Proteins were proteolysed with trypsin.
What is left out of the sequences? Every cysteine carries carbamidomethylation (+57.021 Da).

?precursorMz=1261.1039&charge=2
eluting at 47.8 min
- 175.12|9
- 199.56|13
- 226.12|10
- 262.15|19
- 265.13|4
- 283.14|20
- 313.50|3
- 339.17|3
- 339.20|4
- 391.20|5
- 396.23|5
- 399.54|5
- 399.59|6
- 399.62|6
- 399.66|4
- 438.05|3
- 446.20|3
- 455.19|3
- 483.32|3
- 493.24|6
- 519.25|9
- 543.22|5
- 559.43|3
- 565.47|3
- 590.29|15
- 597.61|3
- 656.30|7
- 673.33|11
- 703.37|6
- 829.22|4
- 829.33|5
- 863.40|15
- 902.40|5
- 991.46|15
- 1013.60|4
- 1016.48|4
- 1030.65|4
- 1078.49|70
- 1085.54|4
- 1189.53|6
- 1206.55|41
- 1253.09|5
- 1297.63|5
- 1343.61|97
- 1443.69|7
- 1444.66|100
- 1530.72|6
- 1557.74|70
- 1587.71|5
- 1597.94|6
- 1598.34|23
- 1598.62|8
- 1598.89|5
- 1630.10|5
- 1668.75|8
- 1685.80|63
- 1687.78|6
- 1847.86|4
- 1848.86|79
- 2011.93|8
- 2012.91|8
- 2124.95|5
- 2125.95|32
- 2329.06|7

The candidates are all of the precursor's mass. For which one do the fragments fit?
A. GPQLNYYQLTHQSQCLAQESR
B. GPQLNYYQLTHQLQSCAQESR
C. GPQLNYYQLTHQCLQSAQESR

Option A. Totals of matched b and y ions: 22 for A, 18 for B and 18 for C.

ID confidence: 0.99
Fragment ions: 175.12 -> y1, 226.12 -> internal-PQ, 262.15 -> y2, 265.13 -> b3-18, 283.14 -> b3, 339.20 -> internal-PQL, 391.20 -> y3, 396.23 -> b4, 455.19 -> internal-YYQ, 493.24 -> b5-17, 519.25 -> y4, 590.29 -> y5, 656.30 -> b6-17, 673.33 -> b6, 703.37 -> y6, 863.40 -> y7, 991.46 -> y8, 1078.49 -> y9, 1189.53 -> y10-17, 1206.55 -> y10, 1297.63 -> b11-18, 1343.61 -> y11, 1443.69 -> b12, 1444.66 -> y12, 1530.72 -> b13, 1557.74 -> y13, 1668.75 -> y14-17, 1685.80 -> y14, 1848.86 -> y15, 2011.93 -> y16, 2125.95 -> y17, 2329.06 -> b20-18